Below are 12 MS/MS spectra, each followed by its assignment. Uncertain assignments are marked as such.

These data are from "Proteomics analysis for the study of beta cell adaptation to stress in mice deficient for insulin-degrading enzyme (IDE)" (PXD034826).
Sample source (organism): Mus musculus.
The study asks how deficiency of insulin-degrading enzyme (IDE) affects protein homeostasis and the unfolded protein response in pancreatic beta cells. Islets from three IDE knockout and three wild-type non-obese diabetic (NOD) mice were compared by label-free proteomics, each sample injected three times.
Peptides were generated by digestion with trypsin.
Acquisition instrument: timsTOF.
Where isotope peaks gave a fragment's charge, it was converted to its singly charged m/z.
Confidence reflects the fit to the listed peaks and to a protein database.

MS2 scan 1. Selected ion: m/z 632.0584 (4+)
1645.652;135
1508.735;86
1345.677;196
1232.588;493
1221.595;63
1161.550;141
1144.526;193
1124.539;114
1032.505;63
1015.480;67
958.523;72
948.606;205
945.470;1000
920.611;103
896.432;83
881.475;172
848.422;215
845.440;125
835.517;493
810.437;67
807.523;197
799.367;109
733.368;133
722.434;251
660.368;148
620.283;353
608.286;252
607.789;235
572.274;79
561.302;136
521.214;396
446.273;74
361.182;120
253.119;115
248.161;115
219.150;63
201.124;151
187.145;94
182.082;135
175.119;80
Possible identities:
* [Carbamidomethyl]-FVDGLMIHSGDPVNYYVDTAVR | 0.25
* none of these | 0.75
Measured neutral mass: 2524.204 Da
Ion assignments: [(175.119, "y1"), (446.273, "y4"), (561.302, "y5"), (660.368, "y6")]

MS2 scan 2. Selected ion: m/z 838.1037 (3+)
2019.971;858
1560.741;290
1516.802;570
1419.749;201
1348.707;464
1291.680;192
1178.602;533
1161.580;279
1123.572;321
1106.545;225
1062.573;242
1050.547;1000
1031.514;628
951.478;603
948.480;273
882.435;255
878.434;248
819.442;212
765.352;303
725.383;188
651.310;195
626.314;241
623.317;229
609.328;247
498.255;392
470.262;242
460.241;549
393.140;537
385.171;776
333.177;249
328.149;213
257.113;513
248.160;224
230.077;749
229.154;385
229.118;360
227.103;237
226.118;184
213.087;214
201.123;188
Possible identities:
* SLHVADPVETVLQLQDC[Carbamidomethyl]SIFIK | 0.75
* none of these | 0.25
Measured neutral mass: 2511.289 Da
Ion assignments: [(882.435, "y7"), (1123.572, "y9"), (626.314, "y10^2+"), (201.123, "b2"), (623.317, "b6"), (819.442, "b8"), (948.480, "b9"), (1106.545, "y9-NH3"), (1031.514, "b10-H2O")]

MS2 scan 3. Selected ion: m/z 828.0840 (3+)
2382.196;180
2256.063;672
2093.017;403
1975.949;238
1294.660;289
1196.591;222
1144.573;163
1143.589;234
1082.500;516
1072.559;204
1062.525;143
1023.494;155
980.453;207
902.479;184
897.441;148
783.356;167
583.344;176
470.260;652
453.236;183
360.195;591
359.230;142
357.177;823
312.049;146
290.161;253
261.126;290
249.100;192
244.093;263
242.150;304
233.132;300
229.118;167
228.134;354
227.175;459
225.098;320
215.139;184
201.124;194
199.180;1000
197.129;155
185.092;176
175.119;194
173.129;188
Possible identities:
* LIYGQDSAYQSIAHYRPISNVS | 0.60
* none of these | 0.40
Measured neutral mass: 2481.230 Da
Ion assignments: [(1072.559, "y9"), (1143.589, "y10"), (2093.017, "y19"), (2256.063, "y20"), (227.175, "b2"), (199.180, "a2")]

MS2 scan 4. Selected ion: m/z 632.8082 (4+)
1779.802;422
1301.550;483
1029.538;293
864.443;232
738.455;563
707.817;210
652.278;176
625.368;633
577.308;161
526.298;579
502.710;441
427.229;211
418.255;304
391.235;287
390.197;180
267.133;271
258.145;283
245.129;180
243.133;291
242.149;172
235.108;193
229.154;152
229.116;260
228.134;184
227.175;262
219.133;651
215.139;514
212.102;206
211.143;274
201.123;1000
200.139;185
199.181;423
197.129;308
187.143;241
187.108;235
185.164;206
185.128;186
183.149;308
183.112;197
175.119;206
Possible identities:
* NFEHLIPDAPELIHDFLVNEK and a calcium ion in place of two protons (+37.947 Da), position not fixed by the fragments | 0.40
* none of these | 0.60
Measured neutral mass: 2527.204 Da
Ion assignments: [(390.197, "y3"), (864.443, "y7"), (502.710, "b8^2+"), (1301.550, "b11"), (707.817, "b12^2+"), (1779.802, "b15"), (258.145, "y2-H2O")]

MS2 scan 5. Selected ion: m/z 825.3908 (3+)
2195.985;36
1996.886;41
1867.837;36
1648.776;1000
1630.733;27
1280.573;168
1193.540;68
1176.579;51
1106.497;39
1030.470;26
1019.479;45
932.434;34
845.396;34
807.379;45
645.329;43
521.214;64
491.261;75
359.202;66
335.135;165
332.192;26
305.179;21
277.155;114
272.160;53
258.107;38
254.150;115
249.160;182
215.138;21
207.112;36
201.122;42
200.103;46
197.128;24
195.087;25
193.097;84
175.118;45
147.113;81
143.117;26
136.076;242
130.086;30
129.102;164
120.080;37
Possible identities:
* IYAQETFNAEEPHDKETHGQK isolated at M+2 | 0.90
PTMs: none
Elemental formula: C107H158N30O38
Bond coverage: 6 of 20
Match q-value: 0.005
Protein: Paternally-expressed gene 3 protein (Peg3, Q3URU2)
Residues: 931-951
Measured neutral mass: 2473.151 Da (M+2 peak)
Ion assignments: [(147.113, "y1"), (332.192, "y3"), (1176.579, "y10"), (1867.837, "y16"), (1996.886, "y17"), (2195.985, "y19"), (277.155, "b2"), (129.102, "y1-H2O"), (130.086, "y1-NH3"), (249.160, "a2"), (120.080, "imm. F"), (136.076, "imm. Y")]

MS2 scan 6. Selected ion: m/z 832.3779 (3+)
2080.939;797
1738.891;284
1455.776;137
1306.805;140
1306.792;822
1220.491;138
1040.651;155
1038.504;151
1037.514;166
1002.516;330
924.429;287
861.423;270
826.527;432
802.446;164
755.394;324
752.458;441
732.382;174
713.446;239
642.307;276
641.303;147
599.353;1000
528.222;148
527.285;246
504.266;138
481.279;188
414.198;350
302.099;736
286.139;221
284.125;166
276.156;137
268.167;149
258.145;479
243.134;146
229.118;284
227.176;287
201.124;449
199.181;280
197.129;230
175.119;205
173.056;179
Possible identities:
* DGELPVEDDIDLSDVELDDLEK plus a sodium ion in place of a proton (+21.982 Da), site not determined | 0.40
* none of these | 0.60
Measured neutral mass: 2494.112 Da
Ion assignments: [(276.156, "y2"), (504.266, "y4"), (732.382, "y6"), (861.423, "y7"), (2080.939, "y18"), (173.056, "b2"), (302.099, "b3"), (1220.491, "b11"), (258.145, "y2-H2O")]

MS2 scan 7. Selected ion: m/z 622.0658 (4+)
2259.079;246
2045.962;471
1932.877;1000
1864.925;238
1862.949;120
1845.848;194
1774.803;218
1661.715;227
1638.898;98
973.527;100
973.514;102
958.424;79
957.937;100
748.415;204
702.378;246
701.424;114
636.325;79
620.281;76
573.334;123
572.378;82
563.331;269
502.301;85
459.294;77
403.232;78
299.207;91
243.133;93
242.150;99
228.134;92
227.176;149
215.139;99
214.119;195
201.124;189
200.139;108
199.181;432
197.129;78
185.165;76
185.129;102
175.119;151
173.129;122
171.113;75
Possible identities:
* ILGGVISAISEAAAQYNPEPPPPR plus a calcium ion in place of two protons (+37.947 Da), site not determined | 0.40
* none of these | 0.60
Measured neutral mass: 2484.234 Da
Ion assignments: [(175.119, "y1"), (563.331, "y5"), (1661.715, "y15"), (1774.803, "y16"), (1845.848, "y17"), (1932.877, "y18"), (2045.962, "y19"), (2259.079, "y22"), (227.176, "b2"), (957.937, "y18-H2O^2+"), (958.424, "y18-NH3^2+"), (199.181, "a2"), (171.113, "int(LG)"), (173.129, "int(IS-CO)"), (185.129, "int(AI)"), (201.124, "int(IS)"), (214.119, "int(GGV)"), (228.134, "int(LGG)")]

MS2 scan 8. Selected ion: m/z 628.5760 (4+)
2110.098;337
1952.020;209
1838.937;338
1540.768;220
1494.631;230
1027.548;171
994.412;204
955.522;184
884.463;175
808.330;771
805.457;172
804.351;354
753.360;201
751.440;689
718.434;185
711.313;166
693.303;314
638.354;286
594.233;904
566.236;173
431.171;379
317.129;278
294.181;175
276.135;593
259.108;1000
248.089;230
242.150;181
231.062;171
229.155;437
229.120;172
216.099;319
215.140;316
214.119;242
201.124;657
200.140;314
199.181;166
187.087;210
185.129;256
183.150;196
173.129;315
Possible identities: none found
Measured neutral mass: 2510.275 Da

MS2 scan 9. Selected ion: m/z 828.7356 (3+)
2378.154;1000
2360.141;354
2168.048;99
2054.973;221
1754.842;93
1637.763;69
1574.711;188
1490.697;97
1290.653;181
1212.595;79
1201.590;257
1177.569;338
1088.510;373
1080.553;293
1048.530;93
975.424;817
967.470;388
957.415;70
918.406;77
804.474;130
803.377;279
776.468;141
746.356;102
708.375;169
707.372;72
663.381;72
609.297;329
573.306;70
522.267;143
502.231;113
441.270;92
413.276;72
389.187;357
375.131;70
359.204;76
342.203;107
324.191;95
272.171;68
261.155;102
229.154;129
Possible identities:
* NGRPPTSHSVHSFLHQYTGSFK | 0.35
* none of these | 0.65
Measured neutral mass: 2483.185 Da
Ion assignments: [(967.470, "y8"), (1080.553, "y9"), (1637.763, "b15-NH3")]

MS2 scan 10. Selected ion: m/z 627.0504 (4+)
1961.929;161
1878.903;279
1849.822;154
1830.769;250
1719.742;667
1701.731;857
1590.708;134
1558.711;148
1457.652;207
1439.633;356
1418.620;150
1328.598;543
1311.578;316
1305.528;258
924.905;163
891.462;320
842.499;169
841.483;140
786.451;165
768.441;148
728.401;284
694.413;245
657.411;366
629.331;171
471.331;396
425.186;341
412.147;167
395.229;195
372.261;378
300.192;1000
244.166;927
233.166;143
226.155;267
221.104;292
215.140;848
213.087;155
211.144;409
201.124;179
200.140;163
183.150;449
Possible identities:
* ETAIELGYLTAEQFDEWVKPK and a calcium ion in place of two protons (+37.947 Da), position not fixed by the fragments | 0.40
* none of these | 0.60
Measured neutral mass: 2504.172 Da
Ion assignments: [(244.166, "y2"), (372.261, "y3"), (471.331, "y4"), (657.411, "y5"), (786.451, "y6"), (1961.929, "y16"), (1457.652, "b13"), (1719.742, "b15"), (226.155, "y2-H2O"), (768.441, "y6-H2O"), (213.087, "b2-H2O"), (1311.578, "b12-H2O"), (1439.633, "b13-H2O"), (1701.731, "b15-H2O"), (1830.769, "b16-H2O"), (215.140, "int(LT)")]

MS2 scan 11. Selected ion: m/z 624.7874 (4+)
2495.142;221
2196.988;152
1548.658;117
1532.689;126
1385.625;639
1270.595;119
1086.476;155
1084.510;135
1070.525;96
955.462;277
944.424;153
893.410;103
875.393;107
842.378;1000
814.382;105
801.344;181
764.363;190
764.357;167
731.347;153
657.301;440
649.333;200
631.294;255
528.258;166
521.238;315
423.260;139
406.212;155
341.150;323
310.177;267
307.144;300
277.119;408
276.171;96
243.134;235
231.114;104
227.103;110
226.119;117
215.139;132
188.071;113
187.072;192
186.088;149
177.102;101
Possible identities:
* DAIPENLPPLTADFAEDKDVC[Carbamidomethyl]K and a calcium ion in place of two protons (+37.947 Da), position not fixed by the fragments | 0.40
* none of these | 0.60
Measured neutral mass: 2495.120 Da
Ion assignments: [(307.144, "y2"), (406.212, "y3"), (521.238, "y4"), (649.333, "y5"), (764.363, "y6"), (893.410, "y7"), (2196.988, "y19"), (187.072, "b2"), (1385.625, "b13"), (1532.689, "b14"), (875.393, "y7-H2O")]

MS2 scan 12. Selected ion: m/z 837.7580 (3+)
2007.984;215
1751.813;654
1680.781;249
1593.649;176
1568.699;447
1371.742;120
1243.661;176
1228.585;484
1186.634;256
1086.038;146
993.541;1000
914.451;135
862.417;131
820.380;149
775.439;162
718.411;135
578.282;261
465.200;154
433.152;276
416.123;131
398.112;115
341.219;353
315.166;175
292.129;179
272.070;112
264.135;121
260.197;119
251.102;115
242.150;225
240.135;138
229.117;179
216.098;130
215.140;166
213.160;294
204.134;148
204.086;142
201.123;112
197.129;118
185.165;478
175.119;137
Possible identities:
* VLQYYQESEKPEELGSVTVQK[Carbamidomethyl] | 0.40
* none of these | 0.60
Measured neutral mass: 2510.252 Da
Ion assignments: [(204.134, "y1"), (718.411, "y6"), (775.439, "y7"), (1243.661, "y11"), (1371.742, "y12"), (2007.984, "y17"), (1086.038, "y18^2+"), (213.160, "b2"), (341.219, "b3"), (315.166, "y2-NH3"), (914.451, "y16-NH3^2+"), (185.165, "a2")]